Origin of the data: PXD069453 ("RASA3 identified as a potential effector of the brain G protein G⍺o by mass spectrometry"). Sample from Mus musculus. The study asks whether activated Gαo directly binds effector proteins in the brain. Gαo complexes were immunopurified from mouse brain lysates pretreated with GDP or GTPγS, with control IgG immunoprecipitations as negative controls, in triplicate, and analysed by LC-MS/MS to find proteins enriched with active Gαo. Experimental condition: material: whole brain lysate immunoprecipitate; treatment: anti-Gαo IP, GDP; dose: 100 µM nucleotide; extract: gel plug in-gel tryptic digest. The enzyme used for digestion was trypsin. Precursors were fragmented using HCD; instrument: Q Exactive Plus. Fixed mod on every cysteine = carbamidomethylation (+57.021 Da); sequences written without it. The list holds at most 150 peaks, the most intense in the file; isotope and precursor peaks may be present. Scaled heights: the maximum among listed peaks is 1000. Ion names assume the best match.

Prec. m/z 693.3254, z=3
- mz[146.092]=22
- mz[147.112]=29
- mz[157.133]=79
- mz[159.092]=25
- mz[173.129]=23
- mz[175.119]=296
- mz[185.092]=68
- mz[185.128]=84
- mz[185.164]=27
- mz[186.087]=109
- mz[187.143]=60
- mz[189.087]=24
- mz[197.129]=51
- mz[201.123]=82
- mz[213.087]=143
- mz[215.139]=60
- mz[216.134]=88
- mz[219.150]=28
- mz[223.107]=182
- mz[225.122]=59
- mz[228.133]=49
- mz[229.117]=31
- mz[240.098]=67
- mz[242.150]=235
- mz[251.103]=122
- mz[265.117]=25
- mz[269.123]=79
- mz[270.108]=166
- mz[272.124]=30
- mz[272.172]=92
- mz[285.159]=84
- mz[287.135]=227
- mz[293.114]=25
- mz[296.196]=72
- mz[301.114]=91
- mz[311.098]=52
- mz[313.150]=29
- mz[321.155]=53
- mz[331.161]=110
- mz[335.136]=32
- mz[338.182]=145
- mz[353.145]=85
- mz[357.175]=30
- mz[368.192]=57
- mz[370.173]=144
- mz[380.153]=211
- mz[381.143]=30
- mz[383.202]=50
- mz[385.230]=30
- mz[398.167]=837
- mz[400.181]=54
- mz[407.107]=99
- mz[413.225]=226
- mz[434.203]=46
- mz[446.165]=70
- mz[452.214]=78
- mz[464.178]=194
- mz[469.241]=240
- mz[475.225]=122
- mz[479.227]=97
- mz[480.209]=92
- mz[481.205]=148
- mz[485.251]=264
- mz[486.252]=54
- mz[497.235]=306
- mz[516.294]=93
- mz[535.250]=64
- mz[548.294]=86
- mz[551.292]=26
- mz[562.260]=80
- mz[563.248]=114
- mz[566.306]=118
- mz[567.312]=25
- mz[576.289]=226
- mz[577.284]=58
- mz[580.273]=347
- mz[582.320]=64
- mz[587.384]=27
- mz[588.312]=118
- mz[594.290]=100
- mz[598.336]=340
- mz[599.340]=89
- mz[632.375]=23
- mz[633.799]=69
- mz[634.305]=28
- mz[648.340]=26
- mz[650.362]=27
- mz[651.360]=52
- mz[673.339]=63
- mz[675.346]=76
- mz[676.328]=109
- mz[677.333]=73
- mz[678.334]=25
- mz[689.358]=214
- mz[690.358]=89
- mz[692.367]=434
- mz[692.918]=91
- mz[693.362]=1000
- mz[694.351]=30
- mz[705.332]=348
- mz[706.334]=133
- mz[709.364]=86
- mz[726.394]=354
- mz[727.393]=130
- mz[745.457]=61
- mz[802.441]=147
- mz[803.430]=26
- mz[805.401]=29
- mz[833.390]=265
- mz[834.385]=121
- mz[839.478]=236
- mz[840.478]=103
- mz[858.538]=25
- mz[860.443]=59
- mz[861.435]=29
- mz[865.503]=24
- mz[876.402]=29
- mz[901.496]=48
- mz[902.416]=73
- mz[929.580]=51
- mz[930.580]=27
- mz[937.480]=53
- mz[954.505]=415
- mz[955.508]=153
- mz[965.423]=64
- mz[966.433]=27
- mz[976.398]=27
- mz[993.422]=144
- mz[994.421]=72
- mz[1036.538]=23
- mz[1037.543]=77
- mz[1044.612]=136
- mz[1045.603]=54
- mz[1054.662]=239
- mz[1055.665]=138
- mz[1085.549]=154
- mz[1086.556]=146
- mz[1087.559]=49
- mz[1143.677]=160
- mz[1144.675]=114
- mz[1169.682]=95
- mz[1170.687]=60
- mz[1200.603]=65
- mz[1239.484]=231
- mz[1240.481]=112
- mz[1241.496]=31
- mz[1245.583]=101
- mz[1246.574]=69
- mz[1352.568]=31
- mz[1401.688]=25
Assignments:
y1 +R 175.119
y2 +Y 338.182
y3 +F 485.251
y4 +L 598.336
y5 +Q 726.394
y6 +L 839.478
y7 +D 954.505
y8 +M 1085.549
y9 +C 1245.583
b3 +RQQ 413.225
b4 +Y 576.289
b5 +E 705.332
b6 +Q 833.390
b7 +C 993.422
b9 +MD 1239.484
b10 +L 1352.568
y2-NH3 321.155
y5-NH3 709.364
y7-NH3 937.480
y7-NH3 2+ 469.241
b7-NH3 976.398
a3 385.230
a4 548.294
a5 677.333
a6 805.401
a7 965.423
internal DLQ 357.175
internal CMD 407.107
y3 M+1 486.252
y4 M+1 599.340
a5 M+1 678.334
b5 M+1 706.334
y5 M+1 727.393
y6 M+1 840.478
y7 M+1 955.508
a7 M+1 966.433
b7 M+1 994.421
y8 M+1 1086.556
y8 M+2 1087.559
b9 M+1 1240.481
Possible peptides: {"RQQYEQCMDLQLFYR": 0.99}
Mods: only the fixed ones | Elemental formula: C90H136N26O27S2 | Precursor mass error: +1.6 ppm | Intensity explained: 34% | Measured neutral mass: 2076.954 Da | Stretches of unproven order: R1-Q3
Apparently also in the isolation window: LQVDALIDTIKR/2 at m/z 692.91, with b2 242.150, y5 632.375, y6 745.457, y7 858.538, y8 929.580, y9 1044.612, y10 1143.677